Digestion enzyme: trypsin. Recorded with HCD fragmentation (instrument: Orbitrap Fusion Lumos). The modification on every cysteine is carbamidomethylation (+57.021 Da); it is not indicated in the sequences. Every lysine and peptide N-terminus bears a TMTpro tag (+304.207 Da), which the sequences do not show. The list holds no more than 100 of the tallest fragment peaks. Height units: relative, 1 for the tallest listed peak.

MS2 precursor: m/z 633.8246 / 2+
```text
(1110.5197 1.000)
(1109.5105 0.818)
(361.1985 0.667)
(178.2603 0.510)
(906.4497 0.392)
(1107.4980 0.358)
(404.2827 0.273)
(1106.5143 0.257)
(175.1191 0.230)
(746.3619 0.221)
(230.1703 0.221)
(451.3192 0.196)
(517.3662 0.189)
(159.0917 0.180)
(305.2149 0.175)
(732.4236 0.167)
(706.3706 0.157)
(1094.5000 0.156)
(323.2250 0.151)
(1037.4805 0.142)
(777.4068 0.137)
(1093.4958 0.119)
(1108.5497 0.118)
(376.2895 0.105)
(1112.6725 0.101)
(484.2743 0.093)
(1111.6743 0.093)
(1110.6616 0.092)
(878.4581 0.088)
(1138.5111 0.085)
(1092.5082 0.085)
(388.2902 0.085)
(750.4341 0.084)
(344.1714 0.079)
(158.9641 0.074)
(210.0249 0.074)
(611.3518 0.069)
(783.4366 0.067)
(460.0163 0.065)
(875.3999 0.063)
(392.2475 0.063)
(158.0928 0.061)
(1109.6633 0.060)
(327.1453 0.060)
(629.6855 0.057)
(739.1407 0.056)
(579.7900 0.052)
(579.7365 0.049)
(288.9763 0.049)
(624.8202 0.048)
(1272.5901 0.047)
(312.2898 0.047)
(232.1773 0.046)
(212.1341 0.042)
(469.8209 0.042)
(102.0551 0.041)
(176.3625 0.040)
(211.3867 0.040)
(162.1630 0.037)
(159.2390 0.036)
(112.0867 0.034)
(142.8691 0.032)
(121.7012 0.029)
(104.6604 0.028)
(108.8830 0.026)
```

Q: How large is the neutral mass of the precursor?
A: (m/z − 1.00728) × 2 = 1265.635 Da.

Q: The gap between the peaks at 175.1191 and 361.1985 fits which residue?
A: The step is 186.0794; tryptophan (W) has residue mass 186.0793 and matches it.

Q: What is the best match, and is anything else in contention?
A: SEGQAEWR, 99%

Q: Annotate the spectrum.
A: 175.1191 (y1) | 361.1985 (y2) | 746.3619 (y6) | 875.3999 (y7) | 392.2475 (b1) | 706.3706 (b4) | 777.4068 (b5) | 906.4497 (b6) | 158.0928 (y1-NH3) | 344.1714 (y2-NH3) | 878.4581 (a6) | 624.8202 (parent-H2O++) | 102.0551 (immonium E) | 112.0867 (immonium R-NH3) | 159.0917 (immonium W) | 305.2149 (intact tag)

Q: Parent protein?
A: Butyrophilin-like protein 9 (Btnl9, Q8BJE2), residues 311 to 318.

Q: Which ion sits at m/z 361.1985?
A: m/z 361.1985 is due to y2, that is, the last 2 residues (WR), charge 1+.